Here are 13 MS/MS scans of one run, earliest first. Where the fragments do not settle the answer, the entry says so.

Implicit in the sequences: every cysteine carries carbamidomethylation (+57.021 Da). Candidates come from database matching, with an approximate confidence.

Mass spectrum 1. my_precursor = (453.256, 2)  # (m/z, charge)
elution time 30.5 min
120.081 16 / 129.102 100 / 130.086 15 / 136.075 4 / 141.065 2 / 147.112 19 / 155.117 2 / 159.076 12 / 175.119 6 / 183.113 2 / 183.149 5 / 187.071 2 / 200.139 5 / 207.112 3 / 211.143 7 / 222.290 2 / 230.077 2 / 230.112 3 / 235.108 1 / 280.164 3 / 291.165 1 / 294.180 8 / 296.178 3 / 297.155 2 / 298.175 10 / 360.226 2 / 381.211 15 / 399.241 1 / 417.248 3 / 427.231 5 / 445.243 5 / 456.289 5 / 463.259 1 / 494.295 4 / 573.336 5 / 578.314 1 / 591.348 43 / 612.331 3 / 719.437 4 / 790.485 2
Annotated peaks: 147.112 -> y1, 294.180 -> y2, 381.211 -> y3, 494.295 -> y4, 591.348 -> y5, 296.178 -> y5²⁺, 719.437 -> y6, 360.226 -> y6²⁺, 790.485 -> y7, 187.071 -> b2, 612.331 -> b6, 129.102 -> y1-H2O, 130.086 -> y1-NH3, 573.336 -> y5-H2O, 297.155 -> b3-H2O, 159.076 -> a2, 183.149 -> PL-CO internal, 200.139 -> AK internal, 207.112 -> SF-CO internal, 211.143 -> PL internal, 235.108 -> SF internal, 280.164 -> PLS-H2O internal, 298.175 -> PLS internal, 445.243 -> PLSF internal, 120.081 -> imm F
Candidate: N(+0.98)AKPLSFK
Match confidence: 99%
Not ruled out: none

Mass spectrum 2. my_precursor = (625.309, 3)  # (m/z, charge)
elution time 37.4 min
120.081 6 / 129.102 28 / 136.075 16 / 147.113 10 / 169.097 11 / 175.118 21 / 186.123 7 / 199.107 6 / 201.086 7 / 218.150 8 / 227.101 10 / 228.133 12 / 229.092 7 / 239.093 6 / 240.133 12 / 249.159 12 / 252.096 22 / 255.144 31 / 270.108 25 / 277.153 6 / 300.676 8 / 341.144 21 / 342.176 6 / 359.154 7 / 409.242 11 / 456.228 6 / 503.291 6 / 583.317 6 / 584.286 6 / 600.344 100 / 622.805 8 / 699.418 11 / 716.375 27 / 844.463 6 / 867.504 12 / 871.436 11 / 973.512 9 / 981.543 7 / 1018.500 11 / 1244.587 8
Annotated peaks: 175.118 -> y1, 456.228 -> y4, 584.286 -> y5, 871.436 -> y8, 1018.500 -> y9, 1244.587 -> y11, 622.805 -> y11²⁺, 228.133 -> b2, 342.176 -> b3, 120.081 -> imm F
Candidate: INNVTSPEFTSVQHGSR with an M+1 precursor
Match confidence: 99%
Not ruled out: none

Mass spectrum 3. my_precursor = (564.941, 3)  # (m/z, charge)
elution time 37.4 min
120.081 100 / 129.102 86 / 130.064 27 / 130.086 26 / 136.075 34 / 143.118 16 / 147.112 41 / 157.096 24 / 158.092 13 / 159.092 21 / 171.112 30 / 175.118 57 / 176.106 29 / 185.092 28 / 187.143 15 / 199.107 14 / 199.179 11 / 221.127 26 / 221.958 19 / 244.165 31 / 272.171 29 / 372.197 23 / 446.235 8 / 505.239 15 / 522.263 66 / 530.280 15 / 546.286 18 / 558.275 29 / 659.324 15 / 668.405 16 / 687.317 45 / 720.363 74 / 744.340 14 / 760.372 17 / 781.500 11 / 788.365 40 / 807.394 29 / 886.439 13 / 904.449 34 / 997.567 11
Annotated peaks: 175.118 -> y1, 522.263 -> y4, 720.363 -> y6, 807.394 -> y7, 904.449 -> y8, 372.197 -> b3, 558.275 -> b4, 687.317 -> b5, 788.365 -> b6, 158.092 -> y1-NH3, 505.239 -> y4-NH3, 886.439 -> y8-H2O, 530.280 -> a4, 659.324 -> a5, 760.372 -> a6, 157.096 -> PS-CO internal, 171.112 -> TP-CO internal, 185.092 -> PS internal, 199.107 -> TP internal, 136.075 -> imm Y, 159.092 -> imm W
Candidate: RSQWETPSPTPSYR with an M+1 precursor
Match confidence: 99%
Not ruled out: none

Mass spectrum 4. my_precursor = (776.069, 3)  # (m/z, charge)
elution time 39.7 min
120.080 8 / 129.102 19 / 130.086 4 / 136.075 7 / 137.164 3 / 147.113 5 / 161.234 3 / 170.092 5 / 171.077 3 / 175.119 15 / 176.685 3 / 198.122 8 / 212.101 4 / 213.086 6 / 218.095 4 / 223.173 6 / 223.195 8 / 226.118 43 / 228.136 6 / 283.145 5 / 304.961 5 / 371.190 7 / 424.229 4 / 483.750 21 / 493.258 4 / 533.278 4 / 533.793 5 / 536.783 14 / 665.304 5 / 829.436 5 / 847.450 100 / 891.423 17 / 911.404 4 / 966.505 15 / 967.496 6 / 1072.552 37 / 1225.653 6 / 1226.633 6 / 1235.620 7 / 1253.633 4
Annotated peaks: 147.113 -> y1, 493.258 -> y5, 847.450 -> y9, 424.229 -> y9²⁺, 1072.552 -> y11, 536.783 -> y11²⁺, 966.505 -> b9, 483.750 -> b9²⁺, 533.278 -> b10²⁺, 1253.633 -> b12, 967.496 -> b19²⁺, 129.102 -> y1-H2O, 130.086 -> y1-NH3, 829.436 -> y9-H2O, 226.118 -> b2-H2O, 1235.620 -> b12-H2O, 1225.653 -> a12, 213.086 -> PD internal
Candidate: DKRPLSGPDVSTPQPGSLTSGTK with an M+1 precursor
Match confidence: 90%
Not ruled out: none

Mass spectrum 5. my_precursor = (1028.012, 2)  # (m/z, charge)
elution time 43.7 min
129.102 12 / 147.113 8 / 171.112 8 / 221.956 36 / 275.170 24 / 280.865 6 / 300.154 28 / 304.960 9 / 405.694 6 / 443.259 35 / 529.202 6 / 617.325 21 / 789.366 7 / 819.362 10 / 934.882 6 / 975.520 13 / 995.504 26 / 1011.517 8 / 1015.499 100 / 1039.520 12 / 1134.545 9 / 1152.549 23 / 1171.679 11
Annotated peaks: 147.113 -> y1, 275.170 -> y3, 443.259 -> y5, 617.325 -> y7, 1015.499 -> y11, 1152.549 -> y12, 171.112 -> b2, 300.154 -> b3, 1039.520 -> b9, 129.102 -> y1-H2O, 1134.545 -> y12-H2O, 975.520 -> b9-CH4SO
Candidate: LGELTM(+15.99)QLHPVSDSSPAGAK with an M+1 precursor
Match confidence: 90%
Not ruled out: none

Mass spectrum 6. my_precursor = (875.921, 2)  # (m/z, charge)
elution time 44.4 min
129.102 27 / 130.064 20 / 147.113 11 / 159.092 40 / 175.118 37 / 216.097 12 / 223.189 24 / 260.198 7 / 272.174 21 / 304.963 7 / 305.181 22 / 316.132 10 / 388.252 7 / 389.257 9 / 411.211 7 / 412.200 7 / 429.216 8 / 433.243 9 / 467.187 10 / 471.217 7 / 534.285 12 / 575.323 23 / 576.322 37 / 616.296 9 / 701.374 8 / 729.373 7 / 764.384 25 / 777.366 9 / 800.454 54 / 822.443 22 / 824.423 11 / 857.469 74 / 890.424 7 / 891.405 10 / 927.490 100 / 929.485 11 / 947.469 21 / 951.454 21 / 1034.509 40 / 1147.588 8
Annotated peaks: 147.113 -> y1, 305.181 -> y3, 433.243 -> y4, 534.285 -> y5, 777.366 -> y7, 947.469 -> y9, 1034.509 -> y10, 1147.588 -> y11, 129.102 -> y1-H2O, 929.485 -> y9-H2O, 159.092 -> imm W
Candidate: WSQSNLSGLNETQTGK with an M+1 precursor
Match confidence: 99%
Not ruled out: none

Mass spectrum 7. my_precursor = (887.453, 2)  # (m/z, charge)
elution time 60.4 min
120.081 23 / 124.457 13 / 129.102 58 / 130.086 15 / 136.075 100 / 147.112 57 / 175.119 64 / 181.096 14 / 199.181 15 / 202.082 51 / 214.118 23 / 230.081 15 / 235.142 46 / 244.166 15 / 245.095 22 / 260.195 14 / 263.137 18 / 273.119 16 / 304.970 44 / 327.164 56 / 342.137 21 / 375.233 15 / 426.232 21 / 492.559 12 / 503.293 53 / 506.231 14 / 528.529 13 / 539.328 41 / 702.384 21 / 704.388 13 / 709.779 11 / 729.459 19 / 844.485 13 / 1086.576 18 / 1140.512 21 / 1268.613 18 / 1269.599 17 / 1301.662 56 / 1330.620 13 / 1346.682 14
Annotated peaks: 175.119 -> y1, 375.233 -> y3, 503.293 -> y4, 729.459 -> y6, 844.485 -> y7, 1086.576 -> y9, 1301.662 -> y11, 202.082 -> b2, 273.119 -> b3, 342.137 -> b4-H2O, 1140.512 -> b11-H2O
Candidate: SNASLTNNQN(+0.98)LIQSLR
Match confidence: 98%
Not ruled out: none

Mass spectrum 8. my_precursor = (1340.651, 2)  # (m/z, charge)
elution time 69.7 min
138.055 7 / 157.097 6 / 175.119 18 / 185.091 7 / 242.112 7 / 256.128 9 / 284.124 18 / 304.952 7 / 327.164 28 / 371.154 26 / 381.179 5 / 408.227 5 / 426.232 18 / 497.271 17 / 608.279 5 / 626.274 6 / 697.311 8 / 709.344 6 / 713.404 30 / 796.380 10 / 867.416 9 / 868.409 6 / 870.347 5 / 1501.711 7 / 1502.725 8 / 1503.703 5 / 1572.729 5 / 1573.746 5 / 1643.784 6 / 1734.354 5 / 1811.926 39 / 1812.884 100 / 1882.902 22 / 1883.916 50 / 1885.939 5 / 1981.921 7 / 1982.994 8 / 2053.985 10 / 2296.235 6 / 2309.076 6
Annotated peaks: 175.119 -> y1, 713.404 -> y6, 1501.711 -> y15, 1643.784 -> y17, 1882.902 -> y20, 185.091 -> b2, 242.112 -> b3, 371.154 -> b4, 626.274 -> b7, 697.311 -> b8, 796.380 -> b9, 867.416 -> b10, 157.097 -> a2, 256.128 -> PSA internal, 284.124 -> PGE internal, 327.164 -> PSAA internal, 426.232 -> PSAAV internal, 497.271 -> PSAAVA internal, 1502.725 -> y15 13C, 1883.916 -> y20 13C
Candidate: SPGEPSAAVAPAAAGCEAASAAAPAALWR with an M+2 precursor
Match confidence: 90%
Not ruled out: none

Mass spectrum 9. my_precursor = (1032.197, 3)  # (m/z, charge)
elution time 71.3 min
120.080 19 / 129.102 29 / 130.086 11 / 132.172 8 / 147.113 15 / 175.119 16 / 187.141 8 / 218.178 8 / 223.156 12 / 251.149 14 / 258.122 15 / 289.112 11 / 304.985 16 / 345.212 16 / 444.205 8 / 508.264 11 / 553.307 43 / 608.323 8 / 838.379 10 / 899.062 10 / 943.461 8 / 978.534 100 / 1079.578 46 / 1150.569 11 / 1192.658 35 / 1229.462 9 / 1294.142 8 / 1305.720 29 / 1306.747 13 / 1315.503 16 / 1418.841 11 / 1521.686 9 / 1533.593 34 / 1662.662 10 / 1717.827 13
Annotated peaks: 175.119 -> y1, 553.307 -> y5, 978.534 -> y9, 1079.578 -> y10, 1192.658 -> y11, 1418.841 -> y13, 258.122 -> b2, 508.264 -> b4, 838.379 -> b7, 223.156 -> LH-CO internal, 251.149 -> LH internal
Candidate: AWLHNSETDQENIHLLLTPQSLPPPSR with an M+1 precursor
Match confidence: 80%
Not ruled out: AWLHNSETDQEN(+0.98)IHLLLTPQSLPPPSR, 5%; another sequence or form, 15%
Either deamidation, or the instrument picked a heavier isotope.

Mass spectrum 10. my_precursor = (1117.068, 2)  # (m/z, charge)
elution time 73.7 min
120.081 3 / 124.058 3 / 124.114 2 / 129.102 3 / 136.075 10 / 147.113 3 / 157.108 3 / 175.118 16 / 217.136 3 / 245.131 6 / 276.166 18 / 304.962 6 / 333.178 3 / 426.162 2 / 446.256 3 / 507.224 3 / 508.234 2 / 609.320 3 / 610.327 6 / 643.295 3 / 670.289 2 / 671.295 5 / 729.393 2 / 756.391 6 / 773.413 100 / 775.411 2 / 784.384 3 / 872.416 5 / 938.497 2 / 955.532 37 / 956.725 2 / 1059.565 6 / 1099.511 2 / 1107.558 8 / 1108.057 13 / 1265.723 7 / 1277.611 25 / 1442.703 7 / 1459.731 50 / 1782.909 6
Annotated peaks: 175.118 -> y1, 276.166 -> y2, 773.413 -> y7, 1277.611 -> y12, 955.532 -> b9, 1459.731 -> b14, 157.108 -> y1-H2O, 756.391 -> y7-NH3, 1442.703 -> b14-NH3, 1107.558 -> p-H2O²⁺, 1108.057 -> p-NH3²⁺, 120.081 -> imm F
Candidate: RPVGGFLLDGFQGDPAVTETR with an M+1 precursor
Match confidence: 60%
Not ruled out: another sequence or form, 40%

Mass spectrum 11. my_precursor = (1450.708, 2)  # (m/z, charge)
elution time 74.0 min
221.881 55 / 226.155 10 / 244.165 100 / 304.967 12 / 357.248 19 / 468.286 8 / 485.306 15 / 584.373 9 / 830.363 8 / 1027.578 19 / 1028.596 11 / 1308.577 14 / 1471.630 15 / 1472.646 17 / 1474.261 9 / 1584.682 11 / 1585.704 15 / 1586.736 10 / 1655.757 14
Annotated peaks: 244.165 -> y2, 357.248 -> y3, 485.306 -> y4, 584.373 -> y5, 1027.578 -> y10, 1308.577 -> b12, 1471.630 -> b13, 1655.757 -> b15, 226.155 -> y2-H2O
Candidate: TGASYYGEQTLHYIATN(+0.98)GESAVVQLPK with an M+2 precursor
Match confidence: 90%
Not ruled out: none

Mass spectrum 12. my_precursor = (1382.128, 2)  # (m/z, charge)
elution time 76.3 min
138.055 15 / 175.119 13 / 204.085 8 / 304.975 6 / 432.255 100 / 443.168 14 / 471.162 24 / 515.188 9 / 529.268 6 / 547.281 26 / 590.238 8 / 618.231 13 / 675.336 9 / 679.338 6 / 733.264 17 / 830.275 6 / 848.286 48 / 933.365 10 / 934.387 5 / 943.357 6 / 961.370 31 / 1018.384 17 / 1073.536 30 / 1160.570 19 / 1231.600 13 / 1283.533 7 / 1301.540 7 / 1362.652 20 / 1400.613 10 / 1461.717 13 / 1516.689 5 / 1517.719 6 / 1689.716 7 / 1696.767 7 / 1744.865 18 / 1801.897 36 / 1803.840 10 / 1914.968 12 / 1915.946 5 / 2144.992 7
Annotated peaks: 175.119 -> y1, 432.255 -> y4, 547.281 -> y5, 675.336 -> y6, 1073.536 -> y10, 1160.570 -> y11, 1231.600 -> y12, 1362.652 -> y13, 1461.717 -> y14, 1744.865 -> y17, 1801.897 -> y18, 1914.968 -> y19, 471.162 -> b4, 618.231 -> b5, 733.264 -> b6, 848.286 -> b7, 961.370 -> b8, 1018.384 -> b9, 1301.540 -> b12, 1400.613 -> b13, 1689.716 -> b16, 529.268 -> y5-H2O, 830.275 -> b7-H2O, 943.357 -> b8-H2O, 1283.533 -> b12-H2O, 443.168 -> a4, 590.238 -> a5, 515.188 -> DHFD internal
Candidate: SMDHFDDIGPSVVMASPGMIQN(+0.98)GLSR with an M+1 precursor
Match confidence: 90%
Not ruled out: none

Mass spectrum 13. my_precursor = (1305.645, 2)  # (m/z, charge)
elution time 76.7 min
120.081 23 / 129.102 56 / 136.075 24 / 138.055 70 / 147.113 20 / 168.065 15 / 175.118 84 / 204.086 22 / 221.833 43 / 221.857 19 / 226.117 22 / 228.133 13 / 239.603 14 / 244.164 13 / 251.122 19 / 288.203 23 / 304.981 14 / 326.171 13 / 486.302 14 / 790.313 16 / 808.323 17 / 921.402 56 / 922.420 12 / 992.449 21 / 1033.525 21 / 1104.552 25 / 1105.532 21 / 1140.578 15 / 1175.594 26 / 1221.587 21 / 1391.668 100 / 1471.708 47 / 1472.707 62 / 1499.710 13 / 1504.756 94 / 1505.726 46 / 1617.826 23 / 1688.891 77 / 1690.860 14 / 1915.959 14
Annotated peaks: 175.118 -> y1, 1033.525 -> y10, 1104.552 -> y11, 1175.594 -> y12, 1391.668 -> y14, 1504.756 -> y15, 1617.826 -> y16, 1688.891 -> y17, 808.323 -> b7, 921.402 -> b8, 992.449 -> b9, 1105.532 -> b10, 1505.726 -> b14, 790.313 -> b7-H2O, 251.122 -> a2, 228.133 -> NI internal, 120.081 -> imm F
Candidate: FMDGDKNIAIISEAASSGISLQADR with an M+1 precursor
Match confidence: 90%
Not ruled out: none

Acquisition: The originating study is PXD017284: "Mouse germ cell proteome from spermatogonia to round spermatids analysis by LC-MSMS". organism=Mus musculus. Recorded for this sample: material: male germ cells; fraction: fraction 3. Enzymatic digestion was performed using trypsin. Spectra from Q Exactive HF, fragmentation method HCD.